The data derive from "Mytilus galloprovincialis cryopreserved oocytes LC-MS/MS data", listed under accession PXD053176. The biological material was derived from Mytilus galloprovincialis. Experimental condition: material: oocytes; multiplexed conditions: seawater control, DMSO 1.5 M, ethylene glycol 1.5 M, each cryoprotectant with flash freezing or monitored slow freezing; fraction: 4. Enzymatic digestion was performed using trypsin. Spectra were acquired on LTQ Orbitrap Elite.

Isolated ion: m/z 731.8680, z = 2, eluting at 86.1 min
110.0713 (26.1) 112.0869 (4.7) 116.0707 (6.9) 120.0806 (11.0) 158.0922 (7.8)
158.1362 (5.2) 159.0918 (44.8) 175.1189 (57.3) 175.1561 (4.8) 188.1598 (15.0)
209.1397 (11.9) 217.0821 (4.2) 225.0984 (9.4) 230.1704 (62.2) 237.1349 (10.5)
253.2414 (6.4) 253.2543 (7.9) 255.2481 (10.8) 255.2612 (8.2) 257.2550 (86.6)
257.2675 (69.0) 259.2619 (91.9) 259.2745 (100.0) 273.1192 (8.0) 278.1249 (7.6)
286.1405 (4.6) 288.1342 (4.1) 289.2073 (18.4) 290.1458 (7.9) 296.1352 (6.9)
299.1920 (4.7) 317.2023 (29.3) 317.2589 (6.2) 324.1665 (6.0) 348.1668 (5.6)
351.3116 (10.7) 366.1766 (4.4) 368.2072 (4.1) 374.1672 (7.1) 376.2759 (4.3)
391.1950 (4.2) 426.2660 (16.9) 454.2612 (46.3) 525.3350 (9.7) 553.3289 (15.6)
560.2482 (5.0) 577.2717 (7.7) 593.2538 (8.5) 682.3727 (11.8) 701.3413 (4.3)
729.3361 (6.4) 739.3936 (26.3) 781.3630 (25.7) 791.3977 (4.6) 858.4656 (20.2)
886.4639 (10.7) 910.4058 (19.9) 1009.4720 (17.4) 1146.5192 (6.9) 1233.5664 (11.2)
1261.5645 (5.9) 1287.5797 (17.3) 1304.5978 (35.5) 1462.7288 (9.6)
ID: (tmt)-SHVEGFWTDR - firm
PTMs: a TMT 6/10/11-plex tag on the N-terminus | Chemical formula: C63[13C]4H96N17[15N]O19 | Error: +0.7 ppm | Intensity explained: 47% | Bonds covered: 9 of 9 | Neutral mass: 1461.721 Da | Residues whose order the peaks leave open: none
Peaks accounted for: 175.1189 is y1 +R; 290.1458 is y2 +D; 391.1950 is y3 +T; 577.2717 is y4 +W; 781.3630 is y6 +GF; 910.4058 is y7 +E; 1009.4720 is y8 +V; 317.2023 is b1 +(tmt)-S; 454.2612 is b2 +H; 553.3289 is b3 +V; 682.3727 is b4 +E; 739.3936 is b5 +G; 886.4639 is b6 +F; 158.0922 is y1-NH3; 273.1192 is y2-NH3; 374.1672 is y3-NH3; 560.2482 is y4-NH3; 289.2073 is a1; 426.2660 is a2; 525.3350 is a3; 858.4656 is a6; 1462.7288 is parent; 286.1405 is int. VEG; 348.1668 is int. HVE-H2O; 366.1766 is int. HVE; 110.0713 is immonium H; 112.0869 is immonium R-NH3; 120.0806 is immonium F; 159.0918 is immonium W; 230.1704 is intact tag